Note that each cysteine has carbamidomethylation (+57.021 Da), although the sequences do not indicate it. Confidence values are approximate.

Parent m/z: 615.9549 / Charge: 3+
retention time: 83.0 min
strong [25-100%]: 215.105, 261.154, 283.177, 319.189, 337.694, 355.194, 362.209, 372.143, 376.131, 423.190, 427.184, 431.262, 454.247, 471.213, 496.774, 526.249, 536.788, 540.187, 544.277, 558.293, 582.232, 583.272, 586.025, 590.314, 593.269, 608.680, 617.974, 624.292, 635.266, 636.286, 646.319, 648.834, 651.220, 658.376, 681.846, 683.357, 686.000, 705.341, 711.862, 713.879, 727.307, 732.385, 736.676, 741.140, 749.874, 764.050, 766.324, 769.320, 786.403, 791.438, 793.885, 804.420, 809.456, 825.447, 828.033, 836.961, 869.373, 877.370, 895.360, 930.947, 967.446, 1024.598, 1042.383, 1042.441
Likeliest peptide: VDLDTFLFEMENMNK
Probability correct: 90%
Mods: none; Backbone bonds with an ion: 5 of 14; Order not shown by the fragments: V1-D2, L3-L7, M10-M13, N14-K15
Fragment annotation: 261.154 y2, 766.324 y6, 895.360 y7, 1042.441 y8, 215.105 b2, 804.420 b7, 877.370 y7-18, 526.249 b5-18, 786.403 b7-18

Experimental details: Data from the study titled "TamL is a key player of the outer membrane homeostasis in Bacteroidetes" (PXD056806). Organism: Flavobacterium johnsoniae. Recorded for this sample: medium: CYE medium. The protease here was trypsin. Instrument | timsTOF Pro.